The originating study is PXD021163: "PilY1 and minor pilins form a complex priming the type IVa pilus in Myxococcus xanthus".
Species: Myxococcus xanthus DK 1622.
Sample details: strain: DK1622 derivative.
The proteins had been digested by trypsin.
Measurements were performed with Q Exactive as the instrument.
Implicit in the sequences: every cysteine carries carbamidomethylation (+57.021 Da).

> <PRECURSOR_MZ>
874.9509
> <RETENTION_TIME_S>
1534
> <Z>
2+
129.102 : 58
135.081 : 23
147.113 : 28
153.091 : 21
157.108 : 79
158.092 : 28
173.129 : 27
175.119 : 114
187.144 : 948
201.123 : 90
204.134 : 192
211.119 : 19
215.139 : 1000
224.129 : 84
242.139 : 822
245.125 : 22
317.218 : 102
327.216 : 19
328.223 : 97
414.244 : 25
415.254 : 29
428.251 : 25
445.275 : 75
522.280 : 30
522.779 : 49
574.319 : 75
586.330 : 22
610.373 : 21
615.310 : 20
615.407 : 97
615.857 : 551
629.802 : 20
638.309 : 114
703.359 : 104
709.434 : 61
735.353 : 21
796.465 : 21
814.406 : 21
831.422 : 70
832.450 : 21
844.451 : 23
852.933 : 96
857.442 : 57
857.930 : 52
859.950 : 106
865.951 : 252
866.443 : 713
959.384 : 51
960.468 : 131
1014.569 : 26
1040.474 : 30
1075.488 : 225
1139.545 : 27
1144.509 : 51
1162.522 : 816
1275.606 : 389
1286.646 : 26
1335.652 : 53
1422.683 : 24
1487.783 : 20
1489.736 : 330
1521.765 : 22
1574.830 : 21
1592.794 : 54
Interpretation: RAVSPVVSFAGTNSNSR - strong, 90%
Modified residues: none; Precursor error: -5.3 ppm; Bond coverage: 10 of 16; Protein: Lipoprotein (MXAN_2710, Q1D8U6); Position in protein: 136-152; Protein's organism: Myxococcus xanthus
Explained peaks:
- 157.11: y(1)-H2O
- 158.09: y(1)-NH3
- 175.12: y(1)
- 211.12: b(2)-NH3
- 245.13: y(2)-NH3
- 327.22: b(3)
- 414.24: b(4)
- 610.37: b(6)
- 709.43: b(7)
- 796.47: b(8)
- 865.95: precursor-H2O²⁺
- 866.44: precursor-NH3²⁺
- 1014.57: b(10)
- 1040.47: y(10)
- 1139.55: y(11)
- 1335.65: y(13)
- 1422.68: y(14)
- 1487.78: b(15)
- 1521.77: y(15)
- 1592.79: y(16)